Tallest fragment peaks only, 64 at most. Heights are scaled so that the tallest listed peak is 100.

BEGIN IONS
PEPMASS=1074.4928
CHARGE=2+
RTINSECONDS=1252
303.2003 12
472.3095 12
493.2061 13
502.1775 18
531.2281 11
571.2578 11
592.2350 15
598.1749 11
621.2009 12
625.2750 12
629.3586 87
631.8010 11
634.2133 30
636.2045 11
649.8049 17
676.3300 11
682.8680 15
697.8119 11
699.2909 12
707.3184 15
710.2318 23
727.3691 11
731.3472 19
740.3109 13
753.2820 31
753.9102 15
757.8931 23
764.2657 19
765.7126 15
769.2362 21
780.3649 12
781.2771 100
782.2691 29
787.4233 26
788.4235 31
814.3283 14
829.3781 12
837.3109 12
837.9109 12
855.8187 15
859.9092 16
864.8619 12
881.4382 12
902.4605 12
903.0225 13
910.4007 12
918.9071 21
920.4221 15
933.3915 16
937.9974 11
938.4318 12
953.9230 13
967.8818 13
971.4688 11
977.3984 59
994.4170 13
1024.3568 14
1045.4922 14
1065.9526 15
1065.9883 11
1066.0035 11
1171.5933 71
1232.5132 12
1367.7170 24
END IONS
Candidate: AAEC(cam)SDFPVPSAEGTPIQGSK - fairly high
PTMs: carbamidomethylation on C4; Elemental formula: C91H142N24O34S; Precursor mass error: -6.1 ppm; Bonds covered: 6 of 20; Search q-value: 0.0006; Protein match: Isoform 2 of Dystonin (DST, Q03001-8); Residues: 5031-5051; Measured neutral mass: 2146.971 Da; Stretches of unproven order: A1-D6, P8-V9, P10-A12, G14-T15, P16-K21
Assigned peaks:
629.3586: y6
634.2133: b6
753.2820: a7
757.8931: y15^2
781.2771: b7
787.4233: y8
977.3984: b9
1065.9883: precursor-17^2
1171.5933: y12
1232.5132: b12
1367.7170: y14

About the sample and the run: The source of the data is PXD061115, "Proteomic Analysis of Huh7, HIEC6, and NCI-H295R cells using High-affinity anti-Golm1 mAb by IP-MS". Species sampled: Homo sapiens. Recorded for this sample: strain: HIEC-6; treatment: control IgG pull-down; extract: immunoprecipitation. The protease here was trypsin. Tandem mass spectra were obtained on Bruker Daltonics timsTOF series.